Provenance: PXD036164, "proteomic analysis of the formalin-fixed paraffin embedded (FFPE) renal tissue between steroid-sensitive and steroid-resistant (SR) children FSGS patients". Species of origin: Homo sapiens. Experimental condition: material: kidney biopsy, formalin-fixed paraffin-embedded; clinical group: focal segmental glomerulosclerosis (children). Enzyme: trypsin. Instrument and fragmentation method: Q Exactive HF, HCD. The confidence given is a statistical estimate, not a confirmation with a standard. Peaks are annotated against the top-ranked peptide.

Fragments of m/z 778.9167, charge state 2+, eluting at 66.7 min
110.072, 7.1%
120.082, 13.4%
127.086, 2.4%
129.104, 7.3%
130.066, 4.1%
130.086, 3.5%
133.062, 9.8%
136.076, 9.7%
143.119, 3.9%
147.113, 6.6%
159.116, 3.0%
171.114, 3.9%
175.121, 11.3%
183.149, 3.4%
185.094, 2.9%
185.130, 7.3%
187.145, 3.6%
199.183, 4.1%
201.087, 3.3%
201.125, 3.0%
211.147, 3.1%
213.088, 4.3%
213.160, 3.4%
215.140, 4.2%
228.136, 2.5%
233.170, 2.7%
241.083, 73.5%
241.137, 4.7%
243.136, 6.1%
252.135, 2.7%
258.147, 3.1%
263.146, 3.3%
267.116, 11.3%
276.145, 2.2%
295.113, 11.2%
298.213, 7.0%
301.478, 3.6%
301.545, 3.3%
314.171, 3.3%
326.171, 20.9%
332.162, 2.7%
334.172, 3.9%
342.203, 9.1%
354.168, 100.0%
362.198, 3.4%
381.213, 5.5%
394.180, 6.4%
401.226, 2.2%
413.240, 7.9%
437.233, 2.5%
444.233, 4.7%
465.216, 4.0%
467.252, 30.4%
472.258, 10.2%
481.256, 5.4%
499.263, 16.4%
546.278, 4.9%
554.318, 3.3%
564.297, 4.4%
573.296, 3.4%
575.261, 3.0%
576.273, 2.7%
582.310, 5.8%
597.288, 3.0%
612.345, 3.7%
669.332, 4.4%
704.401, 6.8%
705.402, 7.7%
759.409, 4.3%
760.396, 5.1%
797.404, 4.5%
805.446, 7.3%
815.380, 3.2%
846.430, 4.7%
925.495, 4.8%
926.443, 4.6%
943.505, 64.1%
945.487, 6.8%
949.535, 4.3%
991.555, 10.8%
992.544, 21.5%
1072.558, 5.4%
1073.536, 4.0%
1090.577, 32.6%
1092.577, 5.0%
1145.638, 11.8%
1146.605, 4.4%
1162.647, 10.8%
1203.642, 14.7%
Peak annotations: 147.113 (y1), 362.198 (y3), 499.263 (y4), 612.345 (y5), 759.409 (y6), 846.430 (y7), 943.505 (y8), 472.258 (y8^2+), 1090.577 (y9), 1203.642 (y10), 241.083 (b2), 354.168 (b3), 467.252 (b4), 945.487 (b8), 129.104 (y1-H2O), 130.086 (y1-NH3), 258.147 (y2-NH3), 481.256 (y4-H2O), 925.495 (y8-H2O), 1072.558 (y9-H2O), 1073.536 (y9-NH3), 213.088 (a2), 326.171 (a3), 183.149 (internal-PI-CO), 185.094 (internal-PS), 211.147 (internal-PI), 332.162 (internal-FPS), 110.072 (immonium H), 120.082 (immonium F)
Suggested sequence: (fo)-DPILFPSFIHSQK
Assignment confidence: fairly high, 85%
Other candidates: none
PTMs: formylation on the N-terminus | Calculated monoisotopic mass: 1555.8035 Da | Share of listed intensity explained: 58% | Cleavages seen: 10 of 12 | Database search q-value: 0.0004 | Taxon: Homo sapiens | Observed mass: 1555.819 Da | Residues whose order the peaks leave open: D1-P2, S11-Q12